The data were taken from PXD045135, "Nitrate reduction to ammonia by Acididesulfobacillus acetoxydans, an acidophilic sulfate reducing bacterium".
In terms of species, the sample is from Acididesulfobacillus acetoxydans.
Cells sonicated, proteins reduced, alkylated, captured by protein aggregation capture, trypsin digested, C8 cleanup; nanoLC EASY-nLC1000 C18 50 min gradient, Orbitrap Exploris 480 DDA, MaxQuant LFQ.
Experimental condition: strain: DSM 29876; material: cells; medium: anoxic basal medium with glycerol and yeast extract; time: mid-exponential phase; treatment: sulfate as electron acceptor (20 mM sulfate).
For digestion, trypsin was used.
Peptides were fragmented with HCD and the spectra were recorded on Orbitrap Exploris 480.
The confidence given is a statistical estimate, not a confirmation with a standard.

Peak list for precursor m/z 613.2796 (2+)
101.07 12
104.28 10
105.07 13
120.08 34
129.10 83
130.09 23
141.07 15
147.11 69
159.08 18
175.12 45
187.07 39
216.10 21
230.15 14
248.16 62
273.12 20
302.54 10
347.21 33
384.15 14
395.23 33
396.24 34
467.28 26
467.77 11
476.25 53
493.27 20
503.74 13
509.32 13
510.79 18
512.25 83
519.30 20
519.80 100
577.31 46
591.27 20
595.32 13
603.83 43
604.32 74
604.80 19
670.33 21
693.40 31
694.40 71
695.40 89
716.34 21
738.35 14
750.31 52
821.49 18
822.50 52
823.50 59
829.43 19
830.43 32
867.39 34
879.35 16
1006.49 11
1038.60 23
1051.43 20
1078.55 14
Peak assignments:
m/z 175.12: y1+ +R
m/z 347.21: y3+ +TA
m/z 476.25: y4+ +E
m/z 591.27: y5+ +D
m/z 738.35: y6+ +F
m/z 867.39: y7+ +E
m/z 512.25: y8++ +R
m/z 750.31: b6+
m/z 879.35: b7+ +E
m/z 1051.43: b9+ +TA
m/z 503.74: y8-NH3++
m/z 120.08: imm(F)
Match: SDREFDETAR
Conf.: near certain, 99%
Monoisotopic mass: 1224.5371 Da; Explained intensity: 24%; Backbone bonds with an ion: 7 of 9; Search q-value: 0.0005; Protein match: TIGR02678 family protein (DEACI_0470, A0A8S0W809); Location: 2-11; Species: Acididesulfobacillus acetoxydans; Measured neutral mass: 1224.545 Da; Residues the ladder does not order: S1-D2, T8-A9